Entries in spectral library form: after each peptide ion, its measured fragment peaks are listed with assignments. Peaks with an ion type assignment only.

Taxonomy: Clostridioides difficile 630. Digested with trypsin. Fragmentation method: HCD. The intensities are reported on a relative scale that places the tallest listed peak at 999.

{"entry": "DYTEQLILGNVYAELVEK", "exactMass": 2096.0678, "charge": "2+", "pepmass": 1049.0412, "mzs": [101.0709, 129.1020, 136.0755, 214.1539, 231.0970, 242.1501, 251.1022, 258.1079, 258.1436, 276.1549, 279.0971, 353.1819, 355.2323, 359.1549, 362.1332, 371.1936, 375.2242, 380.1438, 472.2411, 488.3089, 491.1756, 509.1884, 617.3510, 619.2340, 637.2441, 688.3898, 732.3173, 750.3263, 845.3964, 846.3986, 851.4531, 863.4161, 901.4683, 950.5235, 1064.5602, 1121.5798, 1234.6648, 1246.6470, 1347.7544, 1460.8157], "intensities": [36, 55, 153, 42, 87, 47, 320, 79, 118, 140, 156, 63, 68, 206, 208, 73, 78, 180, 126, 278, 206, 74, 182, 43, 206, 175, 181, 435, 55, 56, 178, 173, 43, 85, 172, 999, 811, 67, 477, 134], "annotation": ["Imm-Q", "y1-H2O", "Imm-Y", "internal QL-CO", "internal TE", "internal QL", "a2", "internal EQ", "y2-H2O", "y2", "b2", "internal EQL-H2O", "internal QLI", "internal TEQ", "b3-H2O", "internal EQL", "y3", "b3", "internal TEQL", "y4", "b4-H2O", "b4", "y5", "b5-H2O", "b5", "y6", "b6-H2O", "b6", "b7-H2O", "b7-NH3", "y7", "b7", "y16-NH3^2", "y8", "y9", "y10", "y11", "b11", "y12", "y13"]}
Confidence: very strong

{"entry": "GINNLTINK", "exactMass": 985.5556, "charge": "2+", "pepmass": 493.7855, "mzs": [129.1023, 130.0863, 143.1181, 147.1125, 171.1127, 229.0926, 261.1557, 329.1837, 374.2378, 443.2227, 475.2886, 588.3806, 702.4122, 799.4437, 816.4525], "intensities": [254, 77, 999, 208, 180, 84, 348, 65, 181, 63, 410, 63, 82, 140, 400], "annotation": ["y1-H2O", "y1-NH3", "a2", "y1", "b2", "internal NN", "y2", "internal NLT", "y3", "internal NNLT", "y4", "y5", "y6", "y7-NH3", "y7"]}
Confidence: very strong

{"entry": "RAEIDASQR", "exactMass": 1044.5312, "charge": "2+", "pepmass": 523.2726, "mzs": [112.0874, 157.1087, 158.0922, 175.1192, 286.1515, 329.1952, 340.1598, 357.1880, 461.2470, 514.2662, 514.7602, 568.2697, 576.2699, 585.3000, 656.3370, 743.3708, 818.3957, 843.4272, 871.4257, 889.4431], "intensities": [69, 77, 60, 393, 59, 50, 66, 97, 912, 175, 966, 108, 59, 999, 203, 221, 95, 68, 76, 436], "annotation": ["Imm-R-NH3", "y1-H2O", "y1-NH3", "y1", "y2-NH3", "a3", "b3-NH3", "b3", "y4", "prec-H2O^2", "prec-NH3^2", "b5-NH3", "y5", "b5", "b6", "b7", "y7", "a8", "b8", "y8"]}
Confidence: very strong

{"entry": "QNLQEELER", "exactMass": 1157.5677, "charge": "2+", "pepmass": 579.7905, "mzs": [101.0712, 175.1190, 225.0986, 226.0821, 339.1655, 356.1931, 417.2445, 467.2222, 546.2880, 570.7857, 675.3292, 786.3627, 803.3872, 916.4758, 1030.5134], "intensities": [252, 490, 224, 175, 443, 224, 480, 148, 563, 714, 999, 211, 955, 708, 207], "annotation": ["a1", "y1", "b2-H2O", "b2-NH3", "b3-NH3", "b3", "y3", "b4-NH3", "y4", "prec-H2O^2", "y5", "y6-NH3", "y6", "y7", "y8"]}
Confidence: very strong